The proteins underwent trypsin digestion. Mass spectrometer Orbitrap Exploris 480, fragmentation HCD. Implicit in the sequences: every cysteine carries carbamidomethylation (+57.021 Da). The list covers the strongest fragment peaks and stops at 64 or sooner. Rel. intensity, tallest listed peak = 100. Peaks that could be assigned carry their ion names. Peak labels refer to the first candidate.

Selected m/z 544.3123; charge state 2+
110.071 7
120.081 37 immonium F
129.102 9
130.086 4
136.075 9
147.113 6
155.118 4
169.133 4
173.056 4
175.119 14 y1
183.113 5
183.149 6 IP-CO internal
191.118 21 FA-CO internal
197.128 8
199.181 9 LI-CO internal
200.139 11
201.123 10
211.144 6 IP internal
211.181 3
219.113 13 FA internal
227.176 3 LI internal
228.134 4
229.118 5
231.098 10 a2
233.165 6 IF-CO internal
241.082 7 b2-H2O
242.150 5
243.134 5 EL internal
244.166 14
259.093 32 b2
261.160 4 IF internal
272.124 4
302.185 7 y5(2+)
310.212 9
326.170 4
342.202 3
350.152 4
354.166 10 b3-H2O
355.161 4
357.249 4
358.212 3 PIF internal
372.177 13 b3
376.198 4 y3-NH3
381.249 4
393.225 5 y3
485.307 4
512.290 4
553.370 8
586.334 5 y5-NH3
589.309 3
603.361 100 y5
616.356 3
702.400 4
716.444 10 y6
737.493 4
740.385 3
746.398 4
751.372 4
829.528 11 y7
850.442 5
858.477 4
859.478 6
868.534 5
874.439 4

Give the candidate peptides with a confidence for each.
EELIPIFAR
Probability: 98%

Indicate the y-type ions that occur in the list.
y1, y3, y5, y6 and y7.